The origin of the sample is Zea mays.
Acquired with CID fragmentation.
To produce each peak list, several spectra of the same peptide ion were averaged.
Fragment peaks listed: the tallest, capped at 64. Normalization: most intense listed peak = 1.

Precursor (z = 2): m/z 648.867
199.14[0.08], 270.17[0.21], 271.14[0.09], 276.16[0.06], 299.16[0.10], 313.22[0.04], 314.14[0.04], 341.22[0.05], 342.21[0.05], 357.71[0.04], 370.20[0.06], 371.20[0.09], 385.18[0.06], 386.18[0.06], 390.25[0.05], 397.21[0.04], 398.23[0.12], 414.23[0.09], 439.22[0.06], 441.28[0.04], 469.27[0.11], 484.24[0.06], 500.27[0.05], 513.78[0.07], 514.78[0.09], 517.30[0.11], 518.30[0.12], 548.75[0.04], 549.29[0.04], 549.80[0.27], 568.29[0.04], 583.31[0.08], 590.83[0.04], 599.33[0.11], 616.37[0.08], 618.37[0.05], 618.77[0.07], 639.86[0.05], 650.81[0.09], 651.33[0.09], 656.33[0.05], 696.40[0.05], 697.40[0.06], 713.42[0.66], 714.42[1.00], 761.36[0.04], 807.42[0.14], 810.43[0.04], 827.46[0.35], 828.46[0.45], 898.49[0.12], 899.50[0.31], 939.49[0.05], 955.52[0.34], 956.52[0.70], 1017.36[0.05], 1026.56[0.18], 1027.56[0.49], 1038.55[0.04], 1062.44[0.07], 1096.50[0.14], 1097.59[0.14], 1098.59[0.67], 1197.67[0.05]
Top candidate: VVAAGAN(+0.98)PVQITR (0.65) / VVAAGANPVQ(+0.98)ITR (0.30)
These differ only in where the modification sits.
Assignments (top candidate):
199.14[0.08] b2, 270.17[0.21] b3, 271.14[0.09] internal AAGA, 276.16[0.06] y2, 299.16[0.10] ?, 313.22[0.04] a4, 314.14[0.04] ?, 341.22[0.05] b4, 342.21[0.05] ?, 357.71[0.04] ?, 370.20[0.06] ?, 371.20[0.09] ?, 385.18[0.06] ?, 386.18[0.06] ?, 390.25[0.05] ?, 397.21[0.04] ?, 398.23[0.12] b5, 414.23[0.09] ?, 439.22[0.06] ?, 441.28[0.04] a6, 469.27[0.11] b6, 484.24[0.06] ?, 500.27[0.05] y4-NH3, 513.78[0.07] ?, 514.78[0.09] ?, 517.30[0.11] y4, 518.30[0.12] ?, 548.75[0.04] ?, 549.29[0.04] ?, 549.80[0.27] y11^2, 568.29[0.04] ?, 583.31[0.08] ?, 590.83[0.04] y12-NH3^2, 599.33[0.11] y12^2, 616.37[0.08] y5, 618.37[0.05] ?, 618.77[0.07] ?, 639.86[0.05] precursor-H2O^2, 650.81[0.09] ?, 651.33[0.09] ?, 656.33[0.05] ?, 696.40[0.05] y6-NH3, 697.40[0.06] ?, 713.42[0.66] y6, 714.42[1.00] ?, 761.36[0.04] ?, 807.42[0.14] ?, 810.43[0.04] y7-H2O, 827.46[0.35] ?, 828.46[0.45] y7, 898.49[0.12] ?, 899.50[0.31] y8, 939.49[0.05] y9-NH3, 955.52[0.34] ?, 956.52[0.70] y9, 1017.36[0.05] ?, 1026.56[0.18] ?, 1027.56[0.49] y10, 1038.55[0.04] ?, 1062.44[0.07] ?, 1096.50[0.14] ?, 1097.59[0.14] ?, 1098.59[0.67] y11, 1197.67[0.05] y12